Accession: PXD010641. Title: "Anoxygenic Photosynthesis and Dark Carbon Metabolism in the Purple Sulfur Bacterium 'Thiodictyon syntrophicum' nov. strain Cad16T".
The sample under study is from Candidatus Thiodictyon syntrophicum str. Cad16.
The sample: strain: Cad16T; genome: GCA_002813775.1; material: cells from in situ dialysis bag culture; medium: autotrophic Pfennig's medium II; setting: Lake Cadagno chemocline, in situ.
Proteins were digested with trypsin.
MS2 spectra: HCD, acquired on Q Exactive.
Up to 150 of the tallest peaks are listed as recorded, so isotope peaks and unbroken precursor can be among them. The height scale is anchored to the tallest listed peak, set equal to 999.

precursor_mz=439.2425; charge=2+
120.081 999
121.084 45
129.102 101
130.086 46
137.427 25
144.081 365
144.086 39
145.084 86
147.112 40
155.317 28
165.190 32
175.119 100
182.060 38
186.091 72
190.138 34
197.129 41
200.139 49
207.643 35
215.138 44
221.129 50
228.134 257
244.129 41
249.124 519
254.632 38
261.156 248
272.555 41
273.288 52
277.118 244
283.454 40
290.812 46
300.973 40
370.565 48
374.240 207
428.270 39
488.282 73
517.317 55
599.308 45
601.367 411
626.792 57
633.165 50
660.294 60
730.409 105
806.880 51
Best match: FEININK (high)
Theoretical neutral mass: 876.4705 Da
Precursor mass error: -0.1 ppm
Intensity explained: 67%
Bond coverage: 6 of 6
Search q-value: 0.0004
Source protein: Phage tail protein (THSYN_15330, A0A2K8U9E4)
Species: Candidatus Thiodictyon
Observed mass: 876.470 Da
Peak annotations: 120.081: imm. F; 121.084: imm. F 13C; 129.102: y1-H2O; 130.086: y1-NH3; 147.112: y1; 200.139: int IN-CO; 228.134: int IN; 244.129: y2-NH3; 249.124: a2; 261.156: y2; 277.118: b2; 374.240: y3; 488.282: y4; 601.367: y5; 730.409: y6